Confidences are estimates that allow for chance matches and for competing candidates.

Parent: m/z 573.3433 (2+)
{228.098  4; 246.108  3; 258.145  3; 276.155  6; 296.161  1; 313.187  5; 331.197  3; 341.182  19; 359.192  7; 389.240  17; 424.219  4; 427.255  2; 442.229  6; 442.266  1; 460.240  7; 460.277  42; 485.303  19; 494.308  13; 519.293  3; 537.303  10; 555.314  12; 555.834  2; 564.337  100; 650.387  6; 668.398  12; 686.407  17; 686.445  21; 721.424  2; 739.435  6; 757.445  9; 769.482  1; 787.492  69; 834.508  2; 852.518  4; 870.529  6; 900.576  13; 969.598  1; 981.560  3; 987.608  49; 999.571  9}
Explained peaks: 564.337 prec-H2O(2+), 787.492 y7, 987.608 y9, 460.277 y4, 686.445 y6, 485.303 y9-H2O(2+), 341.182 b4-H2O, 389.240 y3, 686.407 b7, 900.576 y8, 494.308 y9(2+), 668.398 b7-H2O, 555.314 b6-H2O, 757.445 b8, 999.571 b10, 460.240 b5, 359.192 b4, 870.529 b9, 276.155 y2, 739.435 b8-H2O, 442.229 b5-H2O, 228.098 b3-H2O, 852.518 b9-H2O, 246.108 b3, 331.197 a4, 981.560 b10-H2O, 258.145 y2-H2O, 427.255 int. LALE, 442.266 y4-H2O, 969.598 y9-H2O, 769.482 y7-H2O
Call: SASITLLALEK
P(correct): 0.99
Other possibilities: none
PTMs: none | Elemental formula: C51H92N12O17 | Theoretical neutral mass: 1144.6703 Da | Precursor error: +1.5 ppm | Matched intensity: 93% | Bond coverage: 8 of 10 | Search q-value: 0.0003 | Residues whose order the peaks leave open: S1-A2

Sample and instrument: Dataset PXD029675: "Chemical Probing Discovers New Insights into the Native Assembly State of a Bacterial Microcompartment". Sampled organism(s): Salmonella enterica subsp. enterica serovar Typhimurium str. LT2. Recorded for this sample: strain: LT2; treatment: DSSO cross-linker. Digestion: trypsin. Instrument used: Orbitrap Fusion Lumos. Fragmentation used: CID.